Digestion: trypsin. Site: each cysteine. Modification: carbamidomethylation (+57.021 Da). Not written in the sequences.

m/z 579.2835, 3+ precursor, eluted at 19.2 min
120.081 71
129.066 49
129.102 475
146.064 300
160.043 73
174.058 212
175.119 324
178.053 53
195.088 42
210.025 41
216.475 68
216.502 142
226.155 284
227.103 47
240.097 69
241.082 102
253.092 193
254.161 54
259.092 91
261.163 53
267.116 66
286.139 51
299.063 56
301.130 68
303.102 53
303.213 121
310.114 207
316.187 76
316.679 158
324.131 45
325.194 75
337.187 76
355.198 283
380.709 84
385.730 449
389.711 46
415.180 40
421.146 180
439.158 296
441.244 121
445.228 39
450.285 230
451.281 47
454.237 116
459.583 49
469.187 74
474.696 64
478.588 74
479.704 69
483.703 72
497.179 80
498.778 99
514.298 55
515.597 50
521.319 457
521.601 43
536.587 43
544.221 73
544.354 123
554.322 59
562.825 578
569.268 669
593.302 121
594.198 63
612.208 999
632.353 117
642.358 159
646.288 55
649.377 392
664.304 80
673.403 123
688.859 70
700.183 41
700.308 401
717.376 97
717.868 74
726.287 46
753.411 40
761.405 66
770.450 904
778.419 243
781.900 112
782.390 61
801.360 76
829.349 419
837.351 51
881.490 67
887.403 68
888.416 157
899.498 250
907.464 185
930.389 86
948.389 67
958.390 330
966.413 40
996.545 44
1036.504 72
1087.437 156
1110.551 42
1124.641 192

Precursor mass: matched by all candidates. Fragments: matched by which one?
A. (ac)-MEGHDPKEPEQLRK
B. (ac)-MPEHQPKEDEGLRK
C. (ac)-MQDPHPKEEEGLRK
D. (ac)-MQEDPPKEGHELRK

(ac)-MEGHDPKEPEQLRK, labeled A. Matches among the b and y ions: 18 for A, 4 for B, 4 for C and 6 for D.

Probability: 99%
Fragment matches:
  303.213 y2+
  544.354 y4+
  673.403 y5+
  770.450 y6+
  385.730 y6++
  899.498 y7+
  514.298 y8++
  1124.641 y9+
  562.825 y9++
  688.859 y11++
  459.583 y11+++
  717.376 y12++
  478.588 y12+++
  781.900 y13++
  521.601 y13+++
  174.058 b1+
  303.102 b2+
  497.179 b4+
  612.208 b5+
  837.351 b7+
  483.703 b8++
  129.102 y1-H2O+
  881.490 y7-H2O+
  441.244 y7-H2O++
  594.198 b5-H2O+
  948.389 b8-H2O+
  474.696 b8-H2O++
  146.064 a1+
  469.187 a4+
  310.114 internal GHD
  324.131 internal EGH
  337.187 internal PKE-H2O
  355.198 internal PKE
  439.158 internal EGHD
Further peaks fit a co-eluting peptide: RPAEDMEEEQAFKR, charge 3, m/z 579.27; its peaks: y1+ 175.119, b2+ 254.161, y3+ 450.285, b4+ 454.237, y4+ 521.319, b5+ 569.268, y5+ 649.377, b6+ 700.308, y6+ 778.419, b7+ 829.349, y7+ 907.464, b8+ 958.390, y8+ 1036.504, b9+ 1087.437